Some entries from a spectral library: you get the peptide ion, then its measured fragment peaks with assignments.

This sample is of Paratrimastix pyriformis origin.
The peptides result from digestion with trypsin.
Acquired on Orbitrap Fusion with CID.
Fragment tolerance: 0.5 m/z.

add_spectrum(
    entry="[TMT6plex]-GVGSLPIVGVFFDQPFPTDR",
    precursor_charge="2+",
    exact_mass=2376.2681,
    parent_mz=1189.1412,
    ions=[(530.3,38,"b4"),(546.6,10),(615.4,29,"a5"),(625.4,17,"b5-H2O"),(643.3,40,"b5"),(668.4,20),(710.8,11),(715.7,9),(732.0,12),(742.0,9),(825.5,9,"a7"),(842.5,28,"y7-H2O"),(843.3,51),(844.4,10),(853.6,18,"b7"),(860.3,58,"y7"),(952.7,17,"b8"),(977.1,23),(981.4,11),(992.2,10),(1005.6,15),(1009.8,23,"b9"),(1035.8,11),(1042.9,19),(1047.4,8),(1074.3,18),(1081.3,18),(1084.9,10),(1086.2,11),(1094.5,9),(1095.8,27),(1105.6,19,"y9-NH3"),(1109.0,23,"b10"),(1114.1,14),(1122.8,13,"y9"),(1126.9,8),(1140.5,19),(1141.7,20),(1145.1,8),(1146.2,20),(1158.1,12),(1165.6,11),(1168.1,13),(1169.3,19),(1170.9,10),(1234.2,8),(1269.7,18,"y10"),(1280.9,10),(1283.7,23),(1288.2,12),(1306.0,7),(1425.9,65,"y12"),(1500.0,13,"b13-H2O"),(1518.0,100,"b13"),(1518.9,13,"b13 iso1"),(1520.1,12),(1525.1,23,"y13"),(1525.8,7),(1560.8,10),(1645.9,10,"b14"),(1704.1,11),(1735.0,82,"y15"),(1735.9,45,"y15 iso1"),(1992.4,10,"y18")]
)
Estimated confidence: 99%

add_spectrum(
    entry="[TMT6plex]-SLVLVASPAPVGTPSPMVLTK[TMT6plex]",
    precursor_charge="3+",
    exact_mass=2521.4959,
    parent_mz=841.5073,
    ions=[(376.2,13,"y1"),(441.3,9),(477.4,17,"y2"),(490.2,8),(529.5,9,"b3"),(534.4,17),(551.5,34,"y8²⁺"),(552.2,10),(590.3,17,"y3"),(602.2,10),(610.4,9),(621.5,21,"y10-H2O²⁺"),(630.4,18,"y10²⁺"),(632.6,31,"b11²⁺"),(642.5,9,"b4"),(660.9,11,"b12²⁺"),(689.3,10,"y4"),(697.9,7),(702.2,12),(703.0,7),(711.2,23),(711.9,33,"b13²⁺"),(719.7,81),(723.0,7),(728.7,100,"y12²⁺"),(729.9,14),(741.4,15,"b5"),(742.1,11),(751.2,16,"b14-H2O²⁺"),(780.1,7),(794.3,10),(795.0,17),(803.8,41,"b15²⁺"),(812.8,82,"y14²⁺"),(820.6,7,"y5"),(824.2,22),(829.6,60),(830.3,16),(831.0,12),(833.5,9),(856.2,8,"y15²⁺"),(860.5,7),(882.1,11),(899.6,51,"b7"),(900.6,18,"b7 iso1"),(917.5,14,"y6 or b17²⁺"),(918.5,7),(958.3,11,"b18-H2O²⁺"),(968.3,7),(1004.6,7,"y7"),(1005.5,9),(1067.6,71,"b9"),(1068.6,49,"b9 iso1"),(1074.4,9,"b20²⁺"),(1101.7,68,"y8"),(1102.7,47,"y8 iso1"),(1103.4,7),(1259.8,8,"y10"),(1260.9,7,"y10 iso1"),(1263.8,16,"b11"),(1265.0,12,"b11 iso1"),(1422.0,19,"b13"),(1423.0,16,"b13 iso1"),(1457.1,9)]
)
Estimated confidence: 99%